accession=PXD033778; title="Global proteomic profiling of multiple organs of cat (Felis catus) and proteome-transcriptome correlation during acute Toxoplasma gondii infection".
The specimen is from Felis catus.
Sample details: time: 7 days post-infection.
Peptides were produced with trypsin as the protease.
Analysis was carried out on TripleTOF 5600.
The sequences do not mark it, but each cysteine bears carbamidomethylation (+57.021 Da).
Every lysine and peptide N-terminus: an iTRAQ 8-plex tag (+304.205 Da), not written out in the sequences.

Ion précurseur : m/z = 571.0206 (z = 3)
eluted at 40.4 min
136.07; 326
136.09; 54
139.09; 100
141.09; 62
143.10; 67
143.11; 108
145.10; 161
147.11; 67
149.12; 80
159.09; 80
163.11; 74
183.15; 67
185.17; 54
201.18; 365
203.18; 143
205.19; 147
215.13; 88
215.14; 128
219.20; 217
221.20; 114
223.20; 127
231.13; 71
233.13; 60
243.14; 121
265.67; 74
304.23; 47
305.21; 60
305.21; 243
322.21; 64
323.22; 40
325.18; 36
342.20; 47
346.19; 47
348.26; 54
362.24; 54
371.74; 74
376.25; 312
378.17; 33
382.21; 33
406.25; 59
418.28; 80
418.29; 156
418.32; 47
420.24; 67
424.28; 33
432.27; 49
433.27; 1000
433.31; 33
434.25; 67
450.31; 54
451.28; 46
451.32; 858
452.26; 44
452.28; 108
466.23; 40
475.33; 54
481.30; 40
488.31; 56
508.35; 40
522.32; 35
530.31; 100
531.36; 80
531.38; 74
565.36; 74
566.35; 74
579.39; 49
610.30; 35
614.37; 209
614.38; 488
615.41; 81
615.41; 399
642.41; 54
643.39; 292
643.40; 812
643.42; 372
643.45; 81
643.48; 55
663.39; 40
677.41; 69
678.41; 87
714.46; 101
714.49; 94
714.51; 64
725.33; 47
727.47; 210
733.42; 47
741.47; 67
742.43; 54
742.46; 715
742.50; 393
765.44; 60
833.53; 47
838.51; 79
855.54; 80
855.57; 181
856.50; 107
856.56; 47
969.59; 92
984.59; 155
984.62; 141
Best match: AGPIVIELYK
Confidence: very strong, 99%
Other possibilities: nothing close
Calculated monoisotopic mass: 1710.0541 Da
Explained intensity: 45%
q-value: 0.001
Protein's organism: Felis catus
Stretches of unproven order: none
Explained peaks: 136.07 is immonium Y | 305.21 is intact tag | 342.20 is int(VIE) | 376.25 is b1 | 420.24 is y4-17^2+ | 433.27 is b2 | 433.31 is y1-18 | 451.32 is y1 | 530.31 is b3 | 565.36 is p-17^3+ | 614.38 is y2 | 615.41 is a4 | 643.40 is b4 | 727.47 is y3 | 742.46 is b5 | 838.51 is y4-18 | 855.57 is b6 | 856.50 is y4 | 969.59 is y5 | 984.62 is b7